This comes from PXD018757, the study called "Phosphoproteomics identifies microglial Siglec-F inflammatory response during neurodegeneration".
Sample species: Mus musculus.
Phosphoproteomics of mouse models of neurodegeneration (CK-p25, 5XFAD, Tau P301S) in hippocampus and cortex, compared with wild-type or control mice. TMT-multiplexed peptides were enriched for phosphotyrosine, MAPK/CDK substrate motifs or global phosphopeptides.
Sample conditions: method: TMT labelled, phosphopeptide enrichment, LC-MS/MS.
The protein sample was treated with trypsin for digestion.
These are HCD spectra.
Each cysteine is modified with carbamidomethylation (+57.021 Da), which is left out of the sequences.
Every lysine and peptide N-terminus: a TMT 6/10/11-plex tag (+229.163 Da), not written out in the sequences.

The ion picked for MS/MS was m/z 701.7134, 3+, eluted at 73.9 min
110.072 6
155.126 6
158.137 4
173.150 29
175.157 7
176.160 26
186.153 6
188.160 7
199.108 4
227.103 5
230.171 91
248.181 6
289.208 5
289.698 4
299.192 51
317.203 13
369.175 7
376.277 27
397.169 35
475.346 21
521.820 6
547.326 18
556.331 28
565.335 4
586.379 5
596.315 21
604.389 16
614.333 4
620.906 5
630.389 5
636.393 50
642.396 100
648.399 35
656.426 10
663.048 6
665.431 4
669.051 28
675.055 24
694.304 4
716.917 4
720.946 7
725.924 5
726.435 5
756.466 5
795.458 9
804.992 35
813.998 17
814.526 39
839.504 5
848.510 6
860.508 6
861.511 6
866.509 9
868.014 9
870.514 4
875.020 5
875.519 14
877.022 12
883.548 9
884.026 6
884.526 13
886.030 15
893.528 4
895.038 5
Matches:
1. S[+79.9663]PAEAKS[+79.9663]PIEVK [99%]
PTMs: phosphorylation on S1 and phosphorylation on S7; Elemental formula: C79[13C]12H156N17[15N]3O31P2; Calculated monoisotopic mass: 2102.1034 Da; Matched intensity: 35%; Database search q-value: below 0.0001; From protein: Neurofilament heavy polypeptide (Nefh, P19246); Location: 757-768; Taxon: Mus musculus; Observed mass: 2102.118 Da; Order taken from the database: P2-E4, A5-S7, P8-I9
Assignments: tag ion = 230.171, y5 = 814.526, y11-H3PO4++ = 804.992, b1 = 397.169, prec-H3PO4+++ = 669.051, y1 = 376.277, y2 = 475.346, y3 = 604.389, y8-H3PO4++ = 656.426, y6-H3PO4 = 883.548, y9-H3PO4++ = 720.946, a1 = 369.175, y7-H3PO4++ = 620.906, y3-H2O = 586.379, y10-H3PO4++ = 756.466, int. PAEAK = 726.435, b4 = 694.304